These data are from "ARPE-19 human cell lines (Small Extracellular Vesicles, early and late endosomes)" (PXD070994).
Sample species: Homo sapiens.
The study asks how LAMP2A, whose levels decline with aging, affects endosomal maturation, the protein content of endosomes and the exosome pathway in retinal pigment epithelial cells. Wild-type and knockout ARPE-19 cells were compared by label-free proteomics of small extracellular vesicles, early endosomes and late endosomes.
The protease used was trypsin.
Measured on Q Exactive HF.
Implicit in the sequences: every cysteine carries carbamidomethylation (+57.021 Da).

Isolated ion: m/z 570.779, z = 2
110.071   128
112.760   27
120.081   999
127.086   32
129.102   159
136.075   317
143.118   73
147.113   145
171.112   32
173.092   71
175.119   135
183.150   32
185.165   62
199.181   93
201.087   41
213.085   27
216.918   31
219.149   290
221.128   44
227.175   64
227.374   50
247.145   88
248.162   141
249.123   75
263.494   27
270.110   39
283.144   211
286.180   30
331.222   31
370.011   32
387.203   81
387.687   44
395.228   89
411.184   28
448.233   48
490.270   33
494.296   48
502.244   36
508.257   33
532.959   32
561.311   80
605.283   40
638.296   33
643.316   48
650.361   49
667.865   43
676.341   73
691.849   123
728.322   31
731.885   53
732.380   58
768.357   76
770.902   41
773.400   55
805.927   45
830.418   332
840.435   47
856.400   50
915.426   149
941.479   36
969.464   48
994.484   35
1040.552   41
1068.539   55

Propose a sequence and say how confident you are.
1) FYGPDLLCR: 99%

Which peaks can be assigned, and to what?
- 120.08: immonium F
- 136.08: immonium Y
- 175.12: y1+
- 199.18: int LL-CO
- 213.09: int PD
- 227.18: int LL
- 270.11: int GPD
- 283.14: a2+
- 387.20: y6++
- 448.23: y3+
- 561.31: y4+
- 676.34: y5+
- 773.40: y6+
- 830.42: y7+

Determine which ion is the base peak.
That's immonium F at m/z 120.081, in other words the immonium ion of phenylalanine.

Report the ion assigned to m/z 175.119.
That peak, m/z 175.119, is y1+: the last residue (R), charge 1+.

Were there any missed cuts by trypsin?
It has none.